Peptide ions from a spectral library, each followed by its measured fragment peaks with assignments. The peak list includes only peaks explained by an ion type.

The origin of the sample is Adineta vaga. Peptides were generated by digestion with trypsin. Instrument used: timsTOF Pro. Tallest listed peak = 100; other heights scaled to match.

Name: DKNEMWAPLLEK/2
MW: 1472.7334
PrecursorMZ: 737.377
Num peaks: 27
244.13 14 b2
258.14 9 y2-H2O
276.16 11 y2
358.17 19 b3
389.24 15 y3
395.27 8 int(APLL)
453.27 13 int(PLLE)
470.19 12 b4-NH3
487.22 25 b4
561.21 6 int(NEMW)
599.38 100 y5
601.22 7 b5-NH3
618.25 33 b5
670.42 68 y6
679.86 18 y11^2
728.37 7 prec-H2O^2
728.86 26 prec-NH3^2
729.37 27 prec-NH3^2 isotope
804.34 17 b6
847.38 6 a7
856.49 68 y7
858.34 7 b7-NH3
875.37 22 b7
987.53 43 y8
1085.51 10 b9
1116.58 24 y9
1230.62 32 y10
Confidence in the match: 0.99

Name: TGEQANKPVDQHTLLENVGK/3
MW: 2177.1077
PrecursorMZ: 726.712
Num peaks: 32
312.16 11 int(PVD)
416.18 18 b4
417.24 14 y4
487.21 13 b5
505.79 17 y9^2
529.26 13 y5-NH3
546.29 33 y5
560.81 26 y10-H2O^2
561.30 39 y10-NH3^2
569.82 33 y10^2
583.25 11 b6-H2O
584.79 10 b11^2
601.26 19 b6
627.33 19 y11^2
653.32 59 b12^2
659.37 20 y6
674.02 21 y18^3
703.83 45 b13^2
716.88 19 y13-NH3^2
720.70 100 prec-H2O^3
729.35 21 b7
760.39 26 b14^2
772.46 41 y7
789.44 27 y14^2
846.45 13 y15^2
873.50 86 y8
937.50 11 y17-NH3^2
938.46 17 b17^2
946.01 20 y17^2
987.99 21 b18^2
1010.55 11 y9
1040.50 63 b10
Confidence in the match: 0.99

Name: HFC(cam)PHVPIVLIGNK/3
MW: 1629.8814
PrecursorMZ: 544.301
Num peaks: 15
310.21 21 int(VPI)
318.18 16 y3
340.14 45 b5^2
423.30 28 int(PIVL)
431.27 27 y4
445.17 32 b3
494.75 17 b8^2
542.21 14 b4
643.41 28 y6
651.28 30 a5
679.28 63 b5
750.35 35 a6
756.49 12 y7
778.34 39 b6
853.55 100 y8
Confidence in the match: 0.99

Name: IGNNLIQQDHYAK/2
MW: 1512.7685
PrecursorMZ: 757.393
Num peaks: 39
218.15 8 y2
285.16 10 b3
286.12 9 int(GNN)
342.18 8 int(NNL)
371.20 11 a4
381.19 5 y6^2
381.22 20 y3
382.17 23 b4-NH3
399.20 52 b4
484.29 21 a5
494.27 8 b5-H2O
495.26 37 b5-NH3
512.28 47 b5
518.27 33 y4
597.37 7 a6
608.34 18 b6-NH3
615.31 8 y10^2
625.37 16 b6
633.30 27 y5
663.82 9 y11-NH3^2
672.34 21 y11^2
700.85 31 y12^2
736.40 14 b7-NH3
743.35 12 y6-H2O
744.32 19 y6-NH3
748.39 6 prec-H2O^2
748.88 55 prec-NH3^2
761.36 49 y6
871.40 13 y7-H2O
872.40 39 y7-NH3
881.48 6 b8
889.42 100 y7
984.50 11 y8-H2O
1002.50 86 y8
1115.58 16 y9
1116.54 6 b10-NH3
1229.64 7 y10
1230.63 9 y10 isotope
1296.63 6 b11
Confidence in the match: 0.99